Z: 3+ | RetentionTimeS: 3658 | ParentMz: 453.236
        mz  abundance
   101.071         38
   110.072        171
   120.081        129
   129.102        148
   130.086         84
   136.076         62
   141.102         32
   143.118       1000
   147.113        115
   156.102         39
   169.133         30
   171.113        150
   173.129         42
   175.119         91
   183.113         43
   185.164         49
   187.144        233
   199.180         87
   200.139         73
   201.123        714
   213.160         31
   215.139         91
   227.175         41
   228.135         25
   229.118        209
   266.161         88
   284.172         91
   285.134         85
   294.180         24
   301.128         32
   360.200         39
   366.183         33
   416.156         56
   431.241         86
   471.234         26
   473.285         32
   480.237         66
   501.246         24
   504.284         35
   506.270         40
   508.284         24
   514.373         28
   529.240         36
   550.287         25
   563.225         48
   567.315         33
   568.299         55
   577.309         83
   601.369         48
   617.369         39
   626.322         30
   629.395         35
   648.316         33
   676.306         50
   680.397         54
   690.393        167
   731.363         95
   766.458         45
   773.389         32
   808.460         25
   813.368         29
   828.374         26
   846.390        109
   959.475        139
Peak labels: y1 +K 147.113; y2 +H 284.172; y3 +F 431.241; y4 +H 568.299; y5 +Y 731.363; y5 2+ 366.183; y6 +D 846.390; y7 +L 959.475; y7 2+ 480.237; b2 +GI 171.113; y1-H2O 129.102; y1-NH3 130.086; y2-H2O 266.161; y4-H2O 550.287; y6-H2O 828.374; y7-H2O 2+ 471.234; a2 143.118; int. IL-CO 199.180; int. ID-CO 201.123; int. IL 227.175; int. ID 229.118; int. HF 285.134; int. YH 301.128; int. DYH 416.156; int. LDYH 529.240; int. DYHF 563.225; Imm-H 110.072; Imm-F 120.081; Imm-Y 136.076
Likeliest peptide: GIDILDYHFHK, high
Modified residues: none
Formula: C64H92N16O17
Calculated mass: 1356.6826 Da
Matched intensity: 69%
Organism: Homo sapiens
Residues the ladder does not order: G1-I2, D3-I4

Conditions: Source species: Homo sapiens. Enzyme: trypsin. Mass spectrometer Q Exactive Plus, fragmentation HCD.